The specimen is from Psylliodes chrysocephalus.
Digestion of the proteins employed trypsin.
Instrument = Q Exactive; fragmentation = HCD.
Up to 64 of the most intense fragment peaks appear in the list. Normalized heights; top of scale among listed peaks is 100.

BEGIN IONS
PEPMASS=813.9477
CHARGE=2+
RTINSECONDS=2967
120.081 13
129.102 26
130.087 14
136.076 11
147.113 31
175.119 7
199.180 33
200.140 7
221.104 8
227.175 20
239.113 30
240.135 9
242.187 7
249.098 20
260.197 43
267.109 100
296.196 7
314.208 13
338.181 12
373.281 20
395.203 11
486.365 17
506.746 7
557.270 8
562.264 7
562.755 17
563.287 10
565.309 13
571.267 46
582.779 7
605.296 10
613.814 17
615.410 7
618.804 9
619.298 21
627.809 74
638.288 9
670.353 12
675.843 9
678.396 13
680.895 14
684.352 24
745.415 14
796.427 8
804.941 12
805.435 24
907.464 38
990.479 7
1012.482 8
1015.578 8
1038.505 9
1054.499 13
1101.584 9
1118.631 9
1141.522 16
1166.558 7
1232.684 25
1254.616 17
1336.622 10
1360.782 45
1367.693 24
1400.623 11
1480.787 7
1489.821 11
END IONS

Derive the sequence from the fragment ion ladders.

Converting the precursor at m/z 813.9477 (2+) to neutral mass gives 1625.881 Da.

The y-ion series, read from the C-terminus, with a start of 19.018 (water plus a proton):
y1 147.113: +128.095 = K
y2 260.197: +113.084 = L/I
y3 373.281: +113.084 = L/I
y4 486.365: +113.084 = L/I
y5 615.410: +129.045 = E
y 1232.684: +617.274 = a stretch of undetermined residues
y 1360.782: +128.098 = K
y 1489.821: +129.039 = E
Between the last y ion and the whole peptide (MH+): 137.07 = H

Start at 1.007 (a proton) and follow the b series from the N-terminus:
b2 267.109: +266.102 = a gap consistent with E + H
b3 395.203: +128.094 = K
b5 638.288: +243.085 = a gap consistent with D + Q, or E + N, or G + W
b 1012.482: +374.194 = a stretch of undetermined residues
b 1141.522: +129.040 = E
b 1254.616: +113.094 = L/I
b 1367.693: +113.077 = L/I
b 1480.787: +113.094 = L/I
Last b -> MH+ - H2O (whole peptide): 128.09 = K

Together the steps give HEK<243.085><374.194>ELLLK, with each open stretch written as its mass. Read L as L or I.

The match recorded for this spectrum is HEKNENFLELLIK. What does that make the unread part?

243.085 = NE (calculated 243.086)
374.194 = NFL (calculated 374.195)
Its calculated mass is 1625.878 Da, and the precursor gives 1625.881.

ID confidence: near certain
Labelled peaks:
120.081,imm F
129.102,y1-H2O
130.087,y1-NH3
147.113,y1
239.113,a2
242.187,y2-H2O
249.098,b2-H2O
260.197,y2
267.109,b2
373.281,y3
395.203,b3
486.365,y4
506.746,b8^2
562.264,b9-H2O^2
562.755,b9-NH3^2
571.267,b9^2
615.410,y5
618.804,b10-H2O^2
619.298,b10-NH3^2
627.809,b10^2
638.288,b5
675.843,b11-NH3^2
680.895,y11^2
684.352,b11^2
745.415,y12^2
804.941,precursor-H2O^2
805.435,precursor-NH3^2
1012.482,b8
1141.522,b9
1232.684,y10
1254.616,b10
1360.782,y11
1367.693,b11
1480.787,b12
1489.821,y12
Likely also present: IISM(ox)QMGGDLGAVYR, charge 2, m/z 813.90; its peaks: y1 175.119, b2 227.175, b3 314.208, y2 338.181, y5 565.309, y6 678.396, y9 907.464, y10 1038.505, y11 1166.558, y13 1400.623